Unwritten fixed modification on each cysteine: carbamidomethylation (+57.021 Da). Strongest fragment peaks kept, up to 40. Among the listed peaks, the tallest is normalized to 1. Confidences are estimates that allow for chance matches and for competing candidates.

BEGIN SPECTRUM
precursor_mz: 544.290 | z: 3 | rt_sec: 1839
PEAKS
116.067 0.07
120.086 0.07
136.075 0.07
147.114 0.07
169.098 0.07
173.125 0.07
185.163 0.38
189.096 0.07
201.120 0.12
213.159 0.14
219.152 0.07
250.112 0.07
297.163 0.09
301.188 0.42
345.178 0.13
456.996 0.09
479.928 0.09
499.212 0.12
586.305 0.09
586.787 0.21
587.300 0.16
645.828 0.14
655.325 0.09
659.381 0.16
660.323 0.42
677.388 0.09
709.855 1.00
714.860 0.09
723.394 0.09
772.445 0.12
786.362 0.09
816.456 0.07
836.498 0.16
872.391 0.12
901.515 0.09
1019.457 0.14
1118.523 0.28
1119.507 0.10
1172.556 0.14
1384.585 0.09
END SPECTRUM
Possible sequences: {"LVVFPNPYREDPGK": "90%"}
Formula: C76H115N19O21
Calculated mass: 1629.8515 Da
Bonds covered: 5 of 13
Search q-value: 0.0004
Fragment matches: imm Y (136.075); y1 (147.114); a2 (185.163); b2 (213.159); y3 (301.188); y10(2+) (586.787); y11(2+) (660.323); y12(2+) (709.855); y10 (1172.556)

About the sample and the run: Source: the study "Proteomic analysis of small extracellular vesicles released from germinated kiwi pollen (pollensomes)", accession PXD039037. The sample was prepared from Actinidia chinensis. Conditions of this sample: material: extracellular vesicles from pollen; treatment: germinated pollen; medium: germination medium (10% sucrose, boric acid, calcium nitrate). The sample was digested using trypsin. Mass spectrometer: TripleTOF 6600.